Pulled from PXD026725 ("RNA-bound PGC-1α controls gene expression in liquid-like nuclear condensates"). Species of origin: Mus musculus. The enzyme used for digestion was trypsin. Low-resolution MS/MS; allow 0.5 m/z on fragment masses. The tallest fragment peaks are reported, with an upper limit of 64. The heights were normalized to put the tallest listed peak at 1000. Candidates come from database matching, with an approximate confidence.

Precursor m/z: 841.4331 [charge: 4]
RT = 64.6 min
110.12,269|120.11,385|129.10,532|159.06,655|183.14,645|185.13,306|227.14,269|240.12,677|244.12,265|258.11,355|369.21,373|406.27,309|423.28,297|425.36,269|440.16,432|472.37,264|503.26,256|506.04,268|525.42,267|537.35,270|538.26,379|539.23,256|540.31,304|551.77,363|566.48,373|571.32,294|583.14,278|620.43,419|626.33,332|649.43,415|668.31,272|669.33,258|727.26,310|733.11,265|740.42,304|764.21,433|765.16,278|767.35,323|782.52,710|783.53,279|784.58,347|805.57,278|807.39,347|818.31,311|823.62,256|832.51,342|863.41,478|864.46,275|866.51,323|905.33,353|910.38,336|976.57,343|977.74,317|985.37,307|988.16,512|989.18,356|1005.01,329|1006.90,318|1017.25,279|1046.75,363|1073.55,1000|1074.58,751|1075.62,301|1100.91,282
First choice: EQEAVSASPIQQGGHSVISAISLPLVDQDGTTK
Confidence: 90%
Intensity explained: 35% | Bond coverage: 9 of 32 | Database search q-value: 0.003 | Protein match: Zinc finger E-box-binding homeobox 1 (Zeb1, Q64318) | Position in protein: 420-452 | Organism: Mus musculus | Measured neutral mass: 3361.703 Da
What each peak is:
mz,ion
110.12,imm. H
129.10,y1-H2O+
240.12,b2-H2O+
258.11,b2+
406.27,y4+
440.16,b4-H2O+
503.26,y5-H2O+
537.35,y10++
626.33,b6-H2O+
649.43,y6+
764.21,y7+
765.16,y7+ iso1
784.58,y23+++
863.41,y8+
864.46,y8+ iso1
910.38,b18++
976.57,y9+
1073.55,y10+
1074.58,y10+ iso1